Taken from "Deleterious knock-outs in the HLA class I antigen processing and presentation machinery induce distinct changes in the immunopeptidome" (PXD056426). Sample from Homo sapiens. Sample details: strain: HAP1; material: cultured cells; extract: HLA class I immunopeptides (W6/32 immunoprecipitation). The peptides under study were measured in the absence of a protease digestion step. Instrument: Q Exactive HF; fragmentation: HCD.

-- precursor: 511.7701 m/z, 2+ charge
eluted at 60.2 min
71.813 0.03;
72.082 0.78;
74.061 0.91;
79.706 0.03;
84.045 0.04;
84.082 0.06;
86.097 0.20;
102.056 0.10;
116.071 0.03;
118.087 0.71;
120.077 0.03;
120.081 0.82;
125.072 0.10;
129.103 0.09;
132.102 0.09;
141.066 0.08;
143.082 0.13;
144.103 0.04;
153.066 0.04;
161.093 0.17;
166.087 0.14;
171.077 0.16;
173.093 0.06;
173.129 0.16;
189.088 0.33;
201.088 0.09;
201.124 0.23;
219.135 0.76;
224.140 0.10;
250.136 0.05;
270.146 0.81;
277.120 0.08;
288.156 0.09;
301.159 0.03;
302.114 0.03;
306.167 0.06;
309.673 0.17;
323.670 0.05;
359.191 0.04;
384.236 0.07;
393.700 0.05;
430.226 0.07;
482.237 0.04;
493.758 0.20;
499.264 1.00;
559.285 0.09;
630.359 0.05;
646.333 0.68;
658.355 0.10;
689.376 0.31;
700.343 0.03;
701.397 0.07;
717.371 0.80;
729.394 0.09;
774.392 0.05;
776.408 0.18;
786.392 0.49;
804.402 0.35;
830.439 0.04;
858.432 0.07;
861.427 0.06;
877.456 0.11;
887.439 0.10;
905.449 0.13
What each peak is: 118.087 is y1 +V; 219.135 is y2 +T; 306.167 is y3 +S; 384.236 is b3 +RLN; 499.264 is b4 +D; 250.136 is b4^2; 646.333 is b5 +F; 323.670 is b5^2; 717.371 is b6 +A; 359.191 is b6^2; 804.402 is b7 +S; 905.449 is b8 +T; 201.124 is y2-H2O; 288.156 is y3-H2O; 482.237 is b4-NH3; 700.343 is b6-NH3; 786.392 is b7-H2O; 393.700 is b7-H2O^2; 887.439 is b8-H2O; 689.376 is a6; 776.408 is a7; 877.456 is a8; 161.093 is ST-CO internal; 171.077 is ST-H2O internal; 189.088 is ST internal; 72.082 is immonium V; 74.061 is immonium T; 86.097 is immonium L/I; 120.081 is immonium F
Assignment: RLNDFASTV 99%
Elemental formula: C44H71N13O15
Calculated monoisotopic mass: 1021.5193 Da
Error: +6.2 ppm
Bond coverage: 6 of 8
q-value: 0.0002
Taxon: Homo sapiens
Observed mass: 1021.526 Da
Order not fixed by the main ion series: R1-N3